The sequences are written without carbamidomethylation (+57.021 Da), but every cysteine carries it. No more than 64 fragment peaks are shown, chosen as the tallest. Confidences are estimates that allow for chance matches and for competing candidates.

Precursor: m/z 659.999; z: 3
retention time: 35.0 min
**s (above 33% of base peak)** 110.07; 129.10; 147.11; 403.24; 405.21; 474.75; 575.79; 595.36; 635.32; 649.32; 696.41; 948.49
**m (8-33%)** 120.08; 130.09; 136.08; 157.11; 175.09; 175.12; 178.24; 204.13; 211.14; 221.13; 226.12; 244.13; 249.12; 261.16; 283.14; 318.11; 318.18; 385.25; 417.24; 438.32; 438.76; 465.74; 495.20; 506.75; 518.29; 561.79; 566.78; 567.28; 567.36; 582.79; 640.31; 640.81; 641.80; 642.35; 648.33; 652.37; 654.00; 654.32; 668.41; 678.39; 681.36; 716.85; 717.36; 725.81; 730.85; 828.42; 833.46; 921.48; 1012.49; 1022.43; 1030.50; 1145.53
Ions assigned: [(147.11, "y1"), (261.16, "y2"), (318.18, "y3"), (405.21, "y4"), (518.29, "y5"), (681.36, "y6"), (828.42, "y7"), (1030.50, "y8"), (1145.53, "y9"), (641.80, "y10^2"), (595.36, "b5"), (696.41, "b6"), (833.46, "b7"), (417.24, "b7^2"), (948.49, "b8"), (474.75, "b8^2"), (575.79, "b9^2"), (649.32, "b10^2"), (730.85, "b11^2"), (129.10, "y1-H2O"), (130.09, "y1-NH3"), (244.13, "y2-NH3"), (1012.49, "y8-H2O"), (506.75, "y8-H2O^2"), (678.39, "b6-H2O"), (465.74, "b8-H2O^2"), (566.78, "b9-H2O^2"), (640.31, "b10-H2O^2"), (640.81, "b10-NH3^2"), (567.36, "a5"), (668.41, "a6"), (654.00, "parent-H2O^3"), (654.32, "parent-NH3^3"), (318.11, "int(DW[+15.9949])"), (110.07, "imm(H)"), (120.08, "imm(F)"), (136.08, "imm(Y)")]
Match: RPVIETHDW[+15.9949]FYISGNK 90%
Calculated monoisotopic mass: 1976.9745 Da
Backbone bonds with an ion: 11 of 15
Order not shown by the fragments: R1-E5

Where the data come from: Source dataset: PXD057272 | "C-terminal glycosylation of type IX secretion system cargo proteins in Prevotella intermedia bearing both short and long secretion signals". organism=Prevotella intermedia ATCC 25611 = DSM 20706. Recorded for this sample: strain: ATCC 25611; medium: brain-heart infusion and tryptic soy broth with hemin, vitamin K and cysteine; time: 24 h growth. Proteins were digested with trypsin. MS used: Orbitrap Fusion Lumos.